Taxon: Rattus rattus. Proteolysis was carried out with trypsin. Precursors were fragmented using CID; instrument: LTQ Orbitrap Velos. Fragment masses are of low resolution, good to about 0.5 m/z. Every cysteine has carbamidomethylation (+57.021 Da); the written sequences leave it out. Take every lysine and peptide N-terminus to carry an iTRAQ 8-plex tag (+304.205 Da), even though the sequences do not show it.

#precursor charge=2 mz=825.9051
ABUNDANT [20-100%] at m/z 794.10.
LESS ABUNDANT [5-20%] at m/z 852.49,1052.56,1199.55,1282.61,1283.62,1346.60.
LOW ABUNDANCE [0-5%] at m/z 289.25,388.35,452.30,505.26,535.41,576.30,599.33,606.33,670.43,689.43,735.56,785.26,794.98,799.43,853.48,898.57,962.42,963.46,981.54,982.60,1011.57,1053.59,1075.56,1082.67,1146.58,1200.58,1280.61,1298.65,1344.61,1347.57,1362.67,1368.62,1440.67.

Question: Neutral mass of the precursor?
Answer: 1649.796 Da, obtained as 2 × (m/z − 1.00728).

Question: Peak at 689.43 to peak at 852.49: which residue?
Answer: The two peaks differ by 163.06; this matches tyrosine (Y), residue mass 163.06.

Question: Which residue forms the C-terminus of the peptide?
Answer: Arginine (R)

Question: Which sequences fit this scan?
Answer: M[Oxidation]FAEYLASENR
Estimated probability: 99%
Lower-ranked matches: n/a

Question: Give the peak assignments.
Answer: 289.25 is y2+ | 452.30 is b1+ | 505.26 is y4+ | 576.30 is y5+ | 599.33 is b2+ | 670.43 is b3+ | 689.43 is y6+ | 799.43 is b4+ | 852.49 is y7+ | 853.48 is y7+ isotope | 981.54 is y8+ | 982.60 is y8+ isotope | 1052.56 is y9+ | 1053.59 is y9+ isotope | 1075.56 is b6+ | 1199.55 is y10+ | 1200.58 is y10+ isotope | 1362.67 is b9+

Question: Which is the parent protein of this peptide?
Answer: Coatomer subunit epsilon (Cope, A6KA59, Rattus norvegicus), residues 86 to 96; the same sequence is also encoded elsewhere (other genes: 1).

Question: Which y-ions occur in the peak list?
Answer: y2, y4, y5, y6, y7, y8, y9 and y10.

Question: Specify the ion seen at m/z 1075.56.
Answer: The peak at m/z 1075.56 is b6+: the first 6 residues (MFAEYL), charge 1+.

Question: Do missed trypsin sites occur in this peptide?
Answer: None.